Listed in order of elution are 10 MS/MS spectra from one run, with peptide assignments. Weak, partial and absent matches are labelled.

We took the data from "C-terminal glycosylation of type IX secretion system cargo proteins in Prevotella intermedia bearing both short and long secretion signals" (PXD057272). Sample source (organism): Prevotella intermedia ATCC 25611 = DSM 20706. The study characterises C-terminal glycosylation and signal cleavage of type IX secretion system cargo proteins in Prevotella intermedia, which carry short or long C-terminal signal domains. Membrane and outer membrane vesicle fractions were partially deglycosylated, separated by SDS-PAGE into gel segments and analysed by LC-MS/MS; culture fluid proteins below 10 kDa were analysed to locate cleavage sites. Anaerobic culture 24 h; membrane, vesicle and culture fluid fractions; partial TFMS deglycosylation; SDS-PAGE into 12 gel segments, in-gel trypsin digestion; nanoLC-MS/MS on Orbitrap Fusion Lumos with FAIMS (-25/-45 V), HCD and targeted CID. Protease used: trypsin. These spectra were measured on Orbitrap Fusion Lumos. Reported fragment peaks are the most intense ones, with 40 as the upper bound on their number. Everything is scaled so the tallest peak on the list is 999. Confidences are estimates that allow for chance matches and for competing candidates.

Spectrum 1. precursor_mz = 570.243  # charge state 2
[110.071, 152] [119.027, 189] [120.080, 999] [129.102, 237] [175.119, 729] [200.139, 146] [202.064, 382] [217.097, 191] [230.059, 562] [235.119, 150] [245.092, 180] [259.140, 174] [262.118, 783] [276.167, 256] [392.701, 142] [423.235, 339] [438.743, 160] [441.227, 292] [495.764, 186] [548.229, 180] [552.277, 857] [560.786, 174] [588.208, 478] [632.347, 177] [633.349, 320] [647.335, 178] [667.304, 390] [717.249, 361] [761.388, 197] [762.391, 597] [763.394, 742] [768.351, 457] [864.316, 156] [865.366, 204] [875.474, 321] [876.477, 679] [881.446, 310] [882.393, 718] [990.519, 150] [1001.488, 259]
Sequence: not identified

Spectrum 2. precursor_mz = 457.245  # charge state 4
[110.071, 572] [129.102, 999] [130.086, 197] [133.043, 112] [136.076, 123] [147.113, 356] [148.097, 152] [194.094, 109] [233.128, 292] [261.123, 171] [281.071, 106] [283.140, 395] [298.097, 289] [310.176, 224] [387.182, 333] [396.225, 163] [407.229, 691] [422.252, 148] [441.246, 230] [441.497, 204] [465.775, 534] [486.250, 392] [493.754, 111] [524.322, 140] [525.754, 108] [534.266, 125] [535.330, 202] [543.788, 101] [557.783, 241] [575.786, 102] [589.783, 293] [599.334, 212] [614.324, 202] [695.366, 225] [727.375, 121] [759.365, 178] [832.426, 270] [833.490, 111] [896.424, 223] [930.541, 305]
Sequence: (+26)-RGM(ox)VLC(cam)HPGQIKPYK - highly likely, 85%
Mods: an acetaldehyde adduct on the N-terminus, oxidation on M3 and carbamidomethylation on C6 | Monoisotopic mass: 1824.9491 Da | From protein: Elongation factor Tu (tuf, A0A2G9IHV0)
Matched peaks: {"110.071": "imm. H", "129.102": "y1-18", "130.086": "y1-17", "133.043": "imm. C(cam)", "136.076": "imm. Y", "147.113": "y1", "194.094": "b3(2+)", "233.128": "internal PY-28", "261.123": "internal PY", "283.140": "internal PGQ", "298.097": "internal C(cam)H", "310.176": "y2", "387.182": "b3", "396.225": "internal PGQI", "407.229": "y3", "422.252": "b4-64", "441.246": "p-64(4+)", "441.497": "p-64(4+) 13C", "465.775": "y8(2+)", "486.250": "b4", "524.322": "internal PGQIK", "525.754": "b9(2+)", "535.330": "y4", "589.783": "b10(2+)", "599.334": "b5", "614.324": "y10(2+)", "695.366": "b6-64", "759.365": "b6", "832.426": "b7-64", "833.490": "y7", "896.424": "b7", "930.541": "y8"}

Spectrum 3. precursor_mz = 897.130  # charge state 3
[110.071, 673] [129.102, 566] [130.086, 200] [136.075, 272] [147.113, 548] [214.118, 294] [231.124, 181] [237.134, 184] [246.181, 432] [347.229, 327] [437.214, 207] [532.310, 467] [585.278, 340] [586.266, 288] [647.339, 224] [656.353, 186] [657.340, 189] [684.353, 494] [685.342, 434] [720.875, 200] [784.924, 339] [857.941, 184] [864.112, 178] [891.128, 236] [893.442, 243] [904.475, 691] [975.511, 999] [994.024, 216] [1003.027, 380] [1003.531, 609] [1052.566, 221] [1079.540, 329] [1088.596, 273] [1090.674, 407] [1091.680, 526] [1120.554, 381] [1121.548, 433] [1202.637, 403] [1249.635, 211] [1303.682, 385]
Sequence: VN(deam)FSHVHAIDKHTNLAGSIDNATVK - about even, 55%
Matched peaks: {"110.071": "imm. H", "129.102": "y1-18", "130.086": "y1-17", "147.113": "y1", "237.134": "internal HV", "246.181": "y2", "347.229": "y3", "437.214": "internal HAID", "532.310": "y5", "586.266": "b5", "647.339": "y6", "720.875": "y14(2+)", "784.924": "y15(2+)", "857.941": "b15(2+)", "864.112": "y24(3+)", "891.128": "p-18(3+)", "904.475": "y9", "975.511": "y10", "994.024": "y19-18(2+)", "1003.027": "y19(2+)", "1003.531": "y19(2+) 13C", "1052.566": "y20(2+)", "1079.540": "b20(2+)", "1088.596": "y11", "1121.548": "b10", "1202.637": "y12", "1249.635": "b11", "1303.682": "y13"}

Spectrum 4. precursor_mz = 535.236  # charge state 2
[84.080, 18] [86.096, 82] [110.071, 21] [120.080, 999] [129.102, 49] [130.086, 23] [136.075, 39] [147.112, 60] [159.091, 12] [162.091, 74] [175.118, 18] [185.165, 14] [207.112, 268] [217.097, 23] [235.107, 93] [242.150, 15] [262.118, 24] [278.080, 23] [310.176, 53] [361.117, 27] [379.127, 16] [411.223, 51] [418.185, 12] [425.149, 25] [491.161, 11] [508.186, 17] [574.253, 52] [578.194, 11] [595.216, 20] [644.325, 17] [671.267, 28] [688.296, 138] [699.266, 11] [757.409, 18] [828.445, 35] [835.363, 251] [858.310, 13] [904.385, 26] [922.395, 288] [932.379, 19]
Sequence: FSFNM(diox)TYK - highly likely, 90%
Mods: dioxidation on M5 | Monoisotopic mass: 1068.4586 Da
Matched peaks: {"84.080": "imm. K-17", "120.080": "imm. F", "129.102": "y1-18", "130.086": "y1-17", "136.075": "imm. Y", "147.112": "y1", "207.112": "a2", "217.097": "b2-18", "235.107": "b2", "262.118": "internal FN", "278.080": "internal NM(diox)", "310.176": "y2", "361.117": "internal NM(diox)T-18", "379.127": "internal NM(diox)T", "411.223": "y3", "418.185": "y6(2+)", "425.149": "internal FNM(diox)", "574.253": "y4", "671.267": "y5-17", "688.296": "y5", "835.363": "y6", "904.385": "y7-18", "922.395": "y7"}

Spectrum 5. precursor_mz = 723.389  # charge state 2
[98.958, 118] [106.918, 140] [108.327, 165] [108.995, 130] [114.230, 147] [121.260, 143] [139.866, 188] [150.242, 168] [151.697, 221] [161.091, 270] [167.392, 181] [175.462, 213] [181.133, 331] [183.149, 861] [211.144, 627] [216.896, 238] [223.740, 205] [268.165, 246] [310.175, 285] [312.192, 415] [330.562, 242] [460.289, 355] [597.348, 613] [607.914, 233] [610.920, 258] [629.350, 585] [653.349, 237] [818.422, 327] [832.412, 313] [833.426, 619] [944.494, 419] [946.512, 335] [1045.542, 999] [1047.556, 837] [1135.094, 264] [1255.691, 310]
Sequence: none found

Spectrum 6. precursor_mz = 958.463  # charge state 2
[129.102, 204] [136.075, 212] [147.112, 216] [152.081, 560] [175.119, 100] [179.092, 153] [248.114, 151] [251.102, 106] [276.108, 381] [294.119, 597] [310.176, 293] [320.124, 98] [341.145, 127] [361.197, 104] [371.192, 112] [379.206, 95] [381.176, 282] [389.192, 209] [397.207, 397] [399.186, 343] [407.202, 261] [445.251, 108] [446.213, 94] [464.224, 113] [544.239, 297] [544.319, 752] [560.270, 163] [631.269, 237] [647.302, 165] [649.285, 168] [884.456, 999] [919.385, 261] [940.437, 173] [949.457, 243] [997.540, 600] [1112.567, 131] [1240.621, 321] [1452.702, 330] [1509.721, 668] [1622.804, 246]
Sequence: (ac)-HNIGPDQDIPAGDVGVGGR - highly likely, 85%
Mods: acetylation on the N-terminus | Monoisotopic mass: 1914.9184 Da
Matched peaks: {"152.081": "a1", "175.119": "y1", "276.108": "b2-18", "294.119": "b2", "341.145": "internal PDQ", "371.192": "internal DVGV", "379.206": "a3", "389.192": "b3-18", "397.207": "internal DIPA", "407.202": "b3", "445.251": "y5", "446.213": "b4-18", "464.224": "b4", "544.319": "y6", "884.456": "y10", "919.385": "b8", "949.457": "p-18(2+)", "997.540": "y11", "1112.567": "y12", "1240.621": "y13", "1452.702": "y15", "1509.721": "y16", "1622.804": "y17"}

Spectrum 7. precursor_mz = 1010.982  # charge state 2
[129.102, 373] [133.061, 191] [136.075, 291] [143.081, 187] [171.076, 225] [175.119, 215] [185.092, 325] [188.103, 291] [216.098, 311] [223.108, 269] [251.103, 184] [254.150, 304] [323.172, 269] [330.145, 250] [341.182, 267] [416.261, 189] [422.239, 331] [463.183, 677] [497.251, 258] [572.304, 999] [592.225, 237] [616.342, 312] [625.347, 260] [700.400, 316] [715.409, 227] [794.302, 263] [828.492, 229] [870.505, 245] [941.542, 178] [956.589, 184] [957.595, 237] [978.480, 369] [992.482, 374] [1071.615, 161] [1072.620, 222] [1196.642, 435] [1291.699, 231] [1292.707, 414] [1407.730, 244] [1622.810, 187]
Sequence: SYM(ox)SQDGYDKLVAELQR at M+2 - almost certain, 98%
Mods: oxidation on M3 | Monoisotopic mass: 2017.9415 Da | From protein: Transcription elongation factor GreA (greA, A0A0S3UJR8)
Matched peaks: {"136.075": "imm. Y", "175.119": "y1", "223.108": "a2", "251.103": "b2", "416.261": "y3", "616.342": "y5", "715.409": "y6", "828.492": "y7", "956.589": "y8", "957.595": "y8 13C", "1071.615": "y9", "1072.620": "y9 13C", "1291.699": "y11", "1292.707": "y11 13C"}

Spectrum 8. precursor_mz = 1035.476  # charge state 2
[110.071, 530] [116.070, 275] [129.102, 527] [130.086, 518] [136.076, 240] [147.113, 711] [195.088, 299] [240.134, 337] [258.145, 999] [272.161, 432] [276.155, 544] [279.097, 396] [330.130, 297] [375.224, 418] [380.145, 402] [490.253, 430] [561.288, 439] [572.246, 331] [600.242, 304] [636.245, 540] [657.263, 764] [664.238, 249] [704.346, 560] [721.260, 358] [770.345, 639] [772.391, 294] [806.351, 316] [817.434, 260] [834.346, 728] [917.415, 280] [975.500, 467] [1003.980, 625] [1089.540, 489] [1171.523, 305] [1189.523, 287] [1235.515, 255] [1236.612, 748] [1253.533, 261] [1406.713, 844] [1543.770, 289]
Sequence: YDTM(ox)HGIFNGTIE(me)ADVEK - highly likely, 90%
Mods: oxidation on M4 and methylation on E13 | Monoisotopic mass: 2068.9412 Da
Matched peaks: {"110.071": "imm. H", "129.102": "y1-18", "130.086": "y1-17", "136.076": "imm. Y", "147.113": "y1", "195.088": "internal HG", "258.145": "y2-18", "272.161": "internal GTI", "276.155": "y2", "279.097": "b2", "330.130": "internal E(me)AD", "375.224": "y3", "380.145": "b3", "490.253": "y4", "561.288": "y5", "600.242": "b5-64", "636.245": "a5", "657.263": "b6-64", "664.238": "b5", "704.346": "y6", "721.260": "b6", "770.345": "b7-64", "772.391": "y14(2+)", "806.351": "a7", "817.434": "y7", "834.346": "b7", "917.415": "b8-64", "975.500": "y9", "1089.540": "y10", "1189.523": "b11-64", "1235.515": "b11-18", "1236.612": "y11", "1253.533": "b11", "1406.713": "y13", "1543.770": "y14"}

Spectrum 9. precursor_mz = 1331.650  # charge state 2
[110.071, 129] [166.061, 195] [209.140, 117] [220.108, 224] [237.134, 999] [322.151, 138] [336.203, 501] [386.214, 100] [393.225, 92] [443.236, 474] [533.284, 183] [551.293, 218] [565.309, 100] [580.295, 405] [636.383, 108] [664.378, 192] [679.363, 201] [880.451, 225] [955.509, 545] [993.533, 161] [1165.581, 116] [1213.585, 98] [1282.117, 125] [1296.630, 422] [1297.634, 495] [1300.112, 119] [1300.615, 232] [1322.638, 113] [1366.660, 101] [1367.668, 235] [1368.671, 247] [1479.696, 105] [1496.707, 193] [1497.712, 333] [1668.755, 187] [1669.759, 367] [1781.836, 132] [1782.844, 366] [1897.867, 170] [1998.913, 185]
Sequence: VHVGSALTDLGDEAPEDYIVHGPNR at M+1 - almost certain, 99%
Mods: none | Monoisotopic mass: 2660.2831 Da | From protein: Cell shape-determining protein MreB (mreB, A0A0S3ULS5)
Matched peaks: {"110.071": "imm. H", "209.140": "a2", "237.134": "b2", "336.203": "b3", "386.214": "y3", "393.225": "b4", "443.236": "y4", "533.284": "b6-18", "551.293": "b6", "580.295": "y5", "636.383": "a7", "664.378": "b7", "679.363": "y6", "880.451": "b9", "955.509": "y8", "993.533": "b10", "1165.581": "b12", "1296.630": "y11", "1297.634": "y11 13C", "1322.638": "p-17(2+)", "1367.668": "y12", "1368.671": "y12 13C", "1479.696": "y13-17", "1496.707": "y13", "1497.712": "y13 13C", "1668.755": "y15", "1669.759": "y15 13C", "1781.836": "y16", "1782.844": "y16 13C"}

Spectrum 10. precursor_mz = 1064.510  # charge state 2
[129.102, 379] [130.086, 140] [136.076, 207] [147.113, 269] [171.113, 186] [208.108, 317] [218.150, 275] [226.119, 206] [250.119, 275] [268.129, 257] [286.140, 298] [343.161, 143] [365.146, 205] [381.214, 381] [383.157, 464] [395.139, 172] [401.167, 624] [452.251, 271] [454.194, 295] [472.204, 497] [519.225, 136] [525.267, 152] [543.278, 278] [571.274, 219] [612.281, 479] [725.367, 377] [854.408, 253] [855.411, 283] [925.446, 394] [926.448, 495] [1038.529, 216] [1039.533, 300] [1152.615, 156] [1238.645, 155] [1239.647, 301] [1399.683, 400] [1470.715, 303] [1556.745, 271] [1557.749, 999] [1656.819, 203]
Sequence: DK(carb)DAVSAC(cam)SLLAEIC(cam)AYAK - less likely, 35%; or (carb)-DKDAVSAC(cam)SLLAEIC(cam)AYAK - less likely, 30%
Same sequence; the site is what is uncertain.
Matched peaks under the best match: {"129.102": "y1-18", "130.086": "y1-17", "136.076": "imm. Y", "147.113": "y1", "218.150": "y2", "286.140": "internal DAV", "381.214": "y3", "395.139": "internal C(cam)AY", "452.251": "y4", "612.281": "y5", "725.367": "y6", "854.408": "y7", "855.411": "y16-17(2+)", "925.446": "y8", "1038.529": "y9", "1238.645": "y11", "1556.745": "y14"}